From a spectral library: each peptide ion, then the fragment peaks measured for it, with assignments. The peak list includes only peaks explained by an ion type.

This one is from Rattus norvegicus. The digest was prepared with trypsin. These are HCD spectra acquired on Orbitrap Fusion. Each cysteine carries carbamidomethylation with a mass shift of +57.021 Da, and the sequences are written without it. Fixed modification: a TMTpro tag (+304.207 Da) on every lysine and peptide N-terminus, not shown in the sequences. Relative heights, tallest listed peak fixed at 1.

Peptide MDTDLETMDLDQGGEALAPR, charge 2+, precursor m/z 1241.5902
- 158.092(0.065) (y1-NH3)
- 175.119(0.269) (y1)
- 244.093(0.084) (int DQ)
- 255.145(0.240) (y2-NH3)
- 272.172(0.248) (y2)
- 305.214(0.409) (whole tag)
- 315.129(0.086) (int GGEA)
- 332.108(0.066) (int DTD)
- 343.209(0.193) (y3)
- 408.260(0.166) (a1)
- 436.255(0.382) (b1)
- 527.330(0.301) (y5)
- 551.282(0.555) (b2)
- 652.327(0.091) (b3)
- 767.356(0.699) (b4)
- 770.414(0.184) (y8)
- 880.441(0.159) (b5)
- 881.445(0.226) (y9-NH3)
- 898.473(1.000) (y9)
- 1009.484(0.192) (b6)
- 1013.498(0.100) (y10)
- 1110.528(0.099) (b7)
- 1126.584(0.538) (y11)
- 1232.587(0.155) (parent-H2O²⁺)
- 1473.697(0.152) (y14)
- 1715.828(0.098) (y16)
Confidence: near certain, 99%

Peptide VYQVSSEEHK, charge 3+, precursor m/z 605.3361
- 136.076(0.254) (immonium Y)
- 249.098(0.062) (int EH-H2O)
- 267.108(0.057) (int EH)
- 292.129(0.191) (int YQ)
- 294.693(0.454) (y2²⁺)
- 305.214(0.349) (whole tag)
- 350.209(0.153) (y3-H2O²⁺)
- 359.214(0.057) (y3²⁺)
- 376.288(0.147) (a1)
- 404.283(0.791) (b1)
- 414.727(0.050) (y4-H2O²⁺)
- 451.320(1.000) (y1)
- 467.251(0.050) (y5²⁺)
- 510.767(0.082) (y6²⁺)
- 539.351(0.060) (a2)
- 567.346(0.592) (b2)
- 588.379(0.373) (y2)
- 667.410(0.085) (a3)
- 695.404(0.835) (b3)
- 699.410(0.056) (y3-H2O)
- 705.862(0.049) (y9²⁺)
- 717.421(0.136) (y3)
- 794.473(0.198) (b4)
- 881.505(0.098) (b5)
- 933.496(0.079) (y5)
- 950.525(0.050) (b6-H2O)
- 1020.528(0.126) (y6)
- 1097.579(0.064) (b7)
- 1119.595(0.054) (y7)
- 1226.621(0.067) (b8)
Confidence: near certain, 99%

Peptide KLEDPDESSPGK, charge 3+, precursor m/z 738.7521
- 213.087(0.039) (int DP)
- 303.201(0.165) (y3²⁺)
- 305.214(0.213) (whole tag)
- 342.129(0.039) (int EDP)
- 369.262(0.118) (b1²⁺)
- 425.804(0.055) (b2²⁺)
- 451.320(0.223) (y1)
- 490.325(0.122) (b3²⁺)
- 508.341(0.213) (y2)
- 547.838(1.000) (b4²⁺)
- 605.394(0.890) (y3)
- 653.878(0.193) (b6²⁺)
- 692.426(0.172) (y4)
- 718.399(0.098) (b7²⁺)
- 761.915(0.071) (b8²⁺)
- 779.457(0.119) (y5)
- 796.425(0.055) (b9-H2O²⁺)
- 850.599(0.034) (b2)
- 890.490(0.043) (y6-H2O)
- 908.501(0.117) (y6)
- 979.643(0.046) (b3)
- 1023.526(0.031) (y7)
- 1094.669(0.180) (b4)
- 1120.580(0.303) (y8)
- 1235.606(0.040) (y9)
Confidence: near certain, 99%

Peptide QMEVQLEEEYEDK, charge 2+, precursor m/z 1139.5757
- 136.076(0.053) (immonium Y)
- 259.092(0.048) (int EE)
- 305.215(0.572) (whole tag)
- 405.278(0.142) (a1)
- 433.273(0.663) (b1)
- 451.320(1.000) (y1)
- 536.318(0.052) (a2)
- 564.314(0.232) (b2)
- 566.347(0.286) (y2)
- 665.362(0.133) (a3)
- 693.356(0.707) (b3)
- 695.390(0.155) (y3)
- 764.430(0.121) (a4)
- 792.424(0.358) (b4)
- 858.453(0.136) (y4)
- 920.484(0.374) (b5)
- 987.497(0.042) (y5)
- 1005.575(0.034) (a6)
- 1033.566(0.137) (b6)
- 1116.537(0.046) (y6)
- 1134.612(0.047) (a7)
- 1162.611(0.083) (b7)
- 1245.581(0.077) (y7)
- 1291.651(0.039) (b8)
Confidence: near certain, 99%